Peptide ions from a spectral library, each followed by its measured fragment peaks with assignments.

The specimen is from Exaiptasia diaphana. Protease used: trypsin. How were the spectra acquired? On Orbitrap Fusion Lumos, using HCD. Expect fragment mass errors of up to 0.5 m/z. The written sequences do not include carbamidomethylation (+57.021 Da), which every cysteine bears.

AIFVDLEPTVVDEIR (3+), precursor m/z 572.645
120.13 816 immonium F
129.14 241
136.19 225
147.16 211
157.11 999 a2 or y1-H2O
175.11 284 y1
185.14 484 b2
199.16 281
201.17 407
215.19 283
219.18 350
229.16 338
243.22 230
247.19 212
288.19 383 y2
328.25 207
332.22 272 b3
358.20 308
362.19 381
402.17 225
417.32 288 y3
464.94 487 y8(2+)
528.33 221 b5-H2O
532.35 647 y4
533.36 240 y4+i
546.31 205 b5
554.43 207
555.32 268
617.39 284
631.38 945 y5
632.35 382 y5+i
718.51 210
730.47 535 y6
731.45 333 y6+i
831.47 361 y7
910.50 420
911.53 238
928.54 921 y8
929.53 589 y8+i
930.53 218
ID confidence: very high